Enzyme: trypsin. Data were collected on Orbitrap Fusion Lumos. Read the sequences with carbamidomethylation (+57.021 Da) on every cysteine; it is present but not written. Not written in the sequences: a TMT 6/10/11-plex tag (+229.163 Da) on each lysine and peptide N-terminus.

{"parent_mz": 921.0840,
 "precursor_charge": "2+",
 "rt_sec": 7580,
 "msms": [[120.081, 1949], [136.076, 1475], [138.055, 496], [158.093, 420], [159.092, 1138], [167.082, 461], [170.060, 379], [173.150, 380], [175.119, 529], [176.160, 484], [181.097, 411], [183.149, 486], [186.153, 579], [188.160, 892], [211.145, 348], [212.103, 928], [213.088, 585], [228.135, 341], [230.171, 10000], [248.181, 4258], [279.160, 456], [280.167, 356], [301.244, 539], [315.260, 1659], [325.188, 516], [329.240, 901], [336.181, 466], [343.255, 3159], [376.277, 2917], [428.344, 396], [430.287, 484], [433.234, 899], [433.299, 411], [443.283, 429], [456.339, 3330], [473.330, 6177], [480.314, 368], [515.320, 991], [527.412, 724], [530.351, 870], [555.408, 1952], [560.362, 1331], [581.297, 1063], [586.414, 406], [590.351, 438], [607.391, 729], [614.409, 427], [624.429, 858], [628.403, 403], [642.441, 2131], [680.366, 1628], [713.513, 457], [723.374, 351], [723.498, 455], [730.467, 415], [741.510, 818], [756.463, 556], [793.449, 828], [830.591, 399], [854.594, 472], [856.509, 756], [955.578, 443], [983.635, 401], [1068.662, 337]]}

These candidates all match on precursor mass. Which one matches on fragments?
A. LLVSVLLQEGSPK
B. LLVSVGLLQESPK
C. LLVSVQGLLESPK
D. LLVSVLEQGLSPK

LLVSVLEQGLSPK, option D.

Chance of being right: 99%
Peak labels:
| m/z | ion |
|---|---|
| 230.171 | intact tag |
| 315.260 | a1 |
| 343.255 | b1 |
| 376.277 | y1 |
| 428.344 | a2 |
| 456.339 | b2 |
| 473.330 | y2 |
| 527.412 | a3 |
| 555.408 | b3 |
| 560.362 | y3 |
| 624.429 | b4-H2O |
| 642.441 | b4 |
| 713.513 | a5 |
| 723.498 | b5-H2O |
| 730.467 | y5 |
| 741.510 | b5 |
| 854.594 | b6 |
| 983.635 | b7 |